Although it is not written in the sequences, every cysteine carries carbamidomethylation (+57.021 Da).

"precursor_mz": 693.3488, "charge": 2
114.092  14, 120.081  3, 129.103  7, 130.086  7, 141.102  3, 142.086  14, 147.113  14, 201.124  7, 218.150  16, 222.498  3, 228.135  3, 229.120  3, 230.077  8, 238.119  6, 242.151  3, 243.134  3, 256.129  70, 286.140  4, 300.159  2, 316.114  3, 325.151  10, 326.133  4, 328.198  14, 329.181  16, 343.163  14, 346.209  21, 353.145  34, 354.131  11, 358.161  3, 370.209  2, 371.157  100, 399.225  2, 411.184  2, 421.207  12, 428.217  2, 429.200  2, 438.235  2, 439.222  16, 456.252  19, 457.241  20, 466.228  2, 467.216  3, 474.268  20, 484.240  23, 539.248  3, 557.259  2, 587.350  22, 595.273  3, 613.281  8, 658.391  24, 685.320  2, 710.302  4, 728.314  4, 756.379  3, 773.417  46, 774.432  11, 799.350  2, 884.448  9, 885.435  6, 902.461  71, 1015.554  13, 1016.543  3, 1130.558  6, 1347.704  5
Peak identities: y1 +K 147.11, y2 +A 218.15, y3 +Q 346.21, y4 +Q 474.27, y5 +L 587.35, y6 +A 658.39, y7 +D 773.42, y8 +E 902.46, y9 +L 1015.55, y10 +D 1130.56, b1 +(fo)-L 142.09, b2 +N 256.13, b3 +D 371.16, b4 +L 484.24, b5 +E 613.28, b6 +D 728.31, b7 +A 799.35, y1-H2O 129.10, y1-NH3 130.09, y2-NH3 201.12, y3-H2O 328.20, y3-NH3 329.18, y4-NH3 457.24, y7-NH3 756.38, y8-H2O 884.45, y8-NH3 885.44, b2-H2O 238.12, b3-H2O 353.15, b3-NH3 354.13, b4-H2O 466.23, b4-NH3 467.22, b5-H2O 595.27, b6-H2O 710.30, a1 114.09, a2 228.14, a3 343.16, internal DL 229.12, internal ND 230.08, internal LQ 242.15, internal LE 243.13, internal EDA 316.11, internal DLE 358.16, internal LQQ 370.21, internal DALQ 428.22, internal LEDA 429.20
Putative peptide: (fo)-LNDLEDALQQAK
Match confidence: 70%

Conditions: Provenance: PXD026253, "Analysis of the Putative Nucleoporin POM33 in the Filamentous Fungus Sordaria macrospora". The sample was taken from Sordaria macrospora. Conditions of this sample: material: mycelium; medium: biomalt maize medium (BMM), liquid; time: 3 days growth; extract: anti-TagRFP-T pulldown, in-gel tryptic digest. Digestion enzyme: trypsin. Source instrument: Q Exactive HF. Charge deconvolution was applied to those fragments whose charge was readable.